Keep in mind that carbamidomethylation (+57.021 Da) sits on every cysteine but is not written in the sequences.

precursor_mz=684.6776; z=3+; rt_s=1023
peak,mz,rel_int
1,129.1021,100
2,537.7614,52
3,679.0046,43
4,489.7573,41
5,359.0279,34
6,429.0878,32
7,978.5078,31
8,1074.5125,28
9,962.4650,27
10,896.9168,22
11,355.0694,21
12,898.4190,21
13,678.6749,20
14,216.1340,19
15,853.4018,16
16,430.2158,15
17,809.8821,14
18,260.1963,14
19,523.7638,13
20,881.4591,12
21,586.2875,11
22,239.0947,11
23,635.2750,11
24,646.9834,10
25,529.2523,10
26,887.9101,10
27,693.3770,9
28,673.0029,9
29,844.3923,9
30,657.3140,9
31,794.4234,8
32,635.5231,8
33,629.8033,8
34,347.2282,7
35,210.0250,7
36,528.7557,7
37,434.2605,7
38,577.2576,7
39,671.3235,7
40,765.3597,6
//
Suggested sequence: KKEDRSDGSAPSTSTASSKL
Confidence in the match: confident
Formula: C82H142N26O35
Calculated monoisotopic mass: 2051.0131 Da
Precursor mass error: -1.0 ppm
Bonds covered: 10 of 19
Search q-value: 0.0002
From protein: RNA-binding protein 15 (RBM15, Q96T37)
Protein positions: 744-763
Taxon: Homo sapiens
Neutral mass: 2051.011 Da
Order taken from the database: E3-D7, G8-A10, S14-A16, K19-L20
Assigned peaks: 260.1963 = y2, 347.2282 = y3, 434.2605 = y4, 693.3770 = y7, 794.4234 = y8, 881.4591 = y9, 978.5078 = y10, 489.7573 = y10²⁺, 898.4190 = y18²⁺, 962.4650 = y19²⁺, 129.1021 = b2²⁺, 430.2158 = b7²⁺, 1074.5125 = b10, 537.7614 = b10²⁺, 586.2875 = b11²⁺, 629.8033 = b12²⁺, 809.8821 = b16²⁺, 853.4018 = b17²⁺, 896.9168 = b18²⁺, 528.7557 = b10-H2O²⁺, 529.2523 = b10-NH3²⁺, 671.3235 = b13-H2O²⁺, 765.3597 = b15-H2O²⁺, 844.3923 = b17-H2O²⁺, 887.9101 = b18-H2O²⁺, 678.6749 = precursor-H2O³⁺, 679.0046 = precursor-NH3³⁺, 216.1340 = int. SK

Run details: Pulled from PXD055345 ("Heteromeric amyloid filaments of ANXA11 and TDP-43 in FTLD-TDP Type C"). Species: Homo sapiens. Experimental condition: material: prefrontal cortex, sarkosyl-insoluble filament extract; clinical group: FTLD-TDP type C; extract: sarkosyl-insoluble, chymotrypsin digest; fraction: 1. Digested with chymotrypsin. The peptide ions were fragmented by HCD; the mass spectrometer was Q Exactive Plus.